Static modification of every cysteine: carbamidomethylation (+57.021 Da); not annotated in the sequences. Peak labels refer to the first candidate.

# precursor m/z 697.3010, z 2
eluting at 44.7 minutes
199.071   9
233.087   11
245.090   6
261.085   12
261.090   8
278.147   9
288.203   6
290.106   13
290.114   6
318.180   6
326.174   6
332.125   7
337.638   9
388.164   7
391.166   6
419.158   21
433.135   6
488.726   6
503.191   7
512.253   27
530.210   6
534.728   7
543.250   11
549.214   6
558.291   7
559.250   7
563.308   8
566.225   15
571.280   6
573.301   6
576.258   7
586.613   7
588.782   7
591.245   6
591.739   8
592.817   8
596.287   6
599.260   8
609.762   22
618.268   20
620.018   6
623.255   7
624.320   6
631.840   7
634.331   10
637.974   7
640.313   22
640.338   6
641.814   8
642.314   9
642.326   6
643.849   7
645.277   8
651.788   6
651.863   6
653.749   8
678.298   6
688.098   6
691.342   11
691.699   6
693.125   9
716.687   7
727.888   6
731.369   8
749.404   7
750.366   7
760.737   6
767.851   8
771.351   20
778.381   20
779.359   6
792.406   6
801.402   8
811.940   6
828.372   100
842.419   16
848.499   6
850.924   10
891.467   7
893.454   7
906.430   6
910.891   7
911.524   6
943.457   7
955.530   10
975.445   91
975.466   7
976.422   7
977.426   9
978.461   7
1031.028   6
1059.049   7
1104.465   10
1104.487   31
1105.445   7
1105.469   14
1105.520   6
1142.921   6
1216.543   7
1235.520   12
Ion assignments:
mz,ion
290.114,b3
332.125,int AME
391.166,a4
419.158,b4
512.253,y4
566.225,b5
609.762,y10-NH3++
618.268,y10++
623.255,b6
640.313,y5
645.277,y11-NH3++
771.351,y6
828.372,y7
975.445,y8
1104.487,y9
1235.520,y10
Sequences that fit:
1. SAMEFGMQYAMK	secure
Molecular formula: C60H92N14O18S3; Bonds covered: 7 of 11; Protein: Crotonobetainyl-CoA reductase (NEF87_000329, A0ABY6HN94); Location: 257-268; Organism: Candidatus Lokiarchaeum

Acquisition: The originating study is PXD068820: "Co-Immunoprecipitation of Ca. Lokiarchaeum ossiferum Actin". Derived from Candidatus Lokiarchaeum ossiferum. Experimental condition: material: formaldehyde-crosslinked cell lysate; treatment: anti-Lokiactin antibody pull-down; extract: immunoprecipitation, on-bead digest. Proteins were cut into peptides with trypsin. Mass spectrometer used: timsTOF HT.